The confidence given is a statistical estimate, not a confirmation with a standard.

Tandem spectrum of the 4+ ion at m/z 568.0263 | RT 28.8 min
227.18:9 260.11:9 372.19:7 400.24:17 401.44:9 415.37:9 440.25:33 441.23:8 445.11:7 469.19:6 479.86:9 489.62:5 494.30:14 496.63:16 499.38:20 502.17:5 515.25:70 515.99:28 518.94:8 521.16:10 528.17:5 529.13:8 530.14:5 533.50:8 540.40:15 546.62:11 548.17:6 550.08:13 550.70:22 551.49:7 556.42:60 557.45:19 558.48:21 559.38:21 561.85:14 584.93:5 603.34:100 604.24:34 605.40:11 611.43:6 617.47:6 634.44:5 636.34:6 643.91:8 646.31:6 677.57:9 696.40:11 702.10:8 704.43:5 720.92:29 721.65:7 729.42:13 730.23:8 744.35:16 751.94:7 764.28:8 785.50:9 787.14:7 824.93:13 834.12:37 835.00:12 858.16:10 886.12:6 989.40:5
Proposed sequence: RSPVYPESSEGEEHSVVPQR 99%
Theoretical neutral mass: 2268.0771 Da
Error: -0.4 ppm
Intensity explained: 40%
Bonds covered: 7 of 19
Protein: Filaggrin family member 2 (Flg2, A0AAA9WWH7)
Organism: Mus musculus
Residues whose order the peaks leave open: R1-V4, S9-V16, P18-R20
Marked peaks:
- 227.18: b2-17
- 400.24: y3
- 415.37: b7^2+
- 440.25: b4
- 441.23: b4 13C
- 499.38: y4
- 556.42: y15^3+
- 603.34: b5
- 604.24: b5 13C
- 677.57: y12^2+
- 720.92: y13^2+
- 785.50: y14^2+
- 834.12: y15^2+
- 886.12: b16^2+

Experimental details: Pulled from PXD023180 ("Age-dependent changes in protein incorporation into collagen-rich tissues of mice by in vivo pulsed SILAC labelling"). Source organism: Mus musculus. Sample conditions: treatment: pulsed SILAC heavy lysine diet. Proteolysis: trypsin. Fragmentation | CID. Fragment m/z values are accurate only to about 0.5.